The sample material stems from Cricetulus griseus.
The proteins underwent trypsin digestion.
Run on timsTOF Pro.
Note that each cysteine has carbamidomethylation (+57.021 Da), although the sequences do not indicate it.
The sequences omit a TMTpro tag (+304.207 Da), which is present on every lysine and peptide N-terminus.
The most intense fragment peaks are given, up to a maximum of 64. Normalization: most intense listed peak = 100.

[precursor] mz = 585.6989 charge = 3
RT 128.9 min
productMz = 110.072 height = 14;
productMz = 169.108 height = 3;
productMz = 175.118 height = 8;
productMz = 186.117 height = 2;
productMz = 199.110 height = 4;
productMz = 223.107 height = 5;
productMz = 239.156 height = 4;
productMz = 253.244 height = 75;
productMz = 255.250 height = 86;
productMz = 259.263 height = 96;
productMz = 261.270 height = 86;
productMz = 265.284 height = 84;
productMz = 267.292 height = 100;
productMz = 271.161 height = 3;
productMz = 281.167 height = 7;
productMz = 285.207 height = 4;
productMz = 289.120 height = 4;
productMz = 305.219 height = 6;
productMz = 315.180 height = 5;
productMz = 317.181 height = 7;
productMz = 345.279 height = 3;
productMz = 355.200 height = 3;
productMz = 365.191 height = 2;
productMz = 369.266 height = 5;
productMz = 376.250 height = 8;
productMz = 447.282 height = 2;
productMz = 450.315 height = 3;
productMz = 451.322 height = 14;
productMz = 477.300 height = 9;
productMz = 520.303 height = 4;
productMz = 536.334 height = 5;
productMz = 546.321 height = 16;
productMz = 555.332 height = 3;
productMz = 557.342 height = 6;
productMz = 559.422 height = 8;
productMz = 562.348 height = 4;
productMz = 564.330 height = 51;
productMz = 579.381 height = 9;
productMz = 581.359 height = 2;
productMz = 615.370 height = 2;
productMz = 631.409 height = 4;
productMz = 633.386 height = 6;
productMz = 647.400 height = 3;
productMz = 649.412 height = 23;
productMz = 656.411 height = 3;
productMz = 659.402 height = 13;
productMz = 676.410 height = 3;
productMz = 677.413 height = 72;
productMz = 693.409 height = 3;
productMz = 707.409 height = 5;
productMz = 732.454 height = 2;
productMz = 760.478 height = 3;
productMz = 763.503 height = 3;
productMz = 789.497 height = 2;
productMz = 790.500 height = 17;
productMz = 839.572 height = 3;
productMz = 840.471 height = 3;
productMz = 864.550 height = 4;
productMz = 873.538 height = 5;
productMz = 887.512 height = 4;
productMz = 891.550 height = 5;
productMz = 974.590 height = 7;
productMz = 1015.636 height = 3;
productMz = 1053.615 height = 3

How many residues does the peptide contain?
Length: 11 residues.

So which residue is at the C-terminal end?
Lysine, written K.

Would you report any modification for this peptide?
No modifications to list.

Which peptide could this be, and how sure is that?
ATSLITTLAQK
Probability: 0.99

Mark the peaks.
451.322 y1; 579.381 y2; 763.503 y4; 864.550 y5; 376.250 b1; 477.300 b2; 564.330 b3; 677.413 b4; 790.500 b5; 891.550 b6; 562.348 y2-NH3; 633.386 y3-NH3; 546.321 b3-H2O; 659.402 b4-H2O; 873.538 b6-H2O; 974.590 b7-H2O; 536.334 a3

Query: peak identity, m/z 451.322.
The ion y1 gives the peak at m/z 451.322; it corresponds to the last residue (K), charge 1+.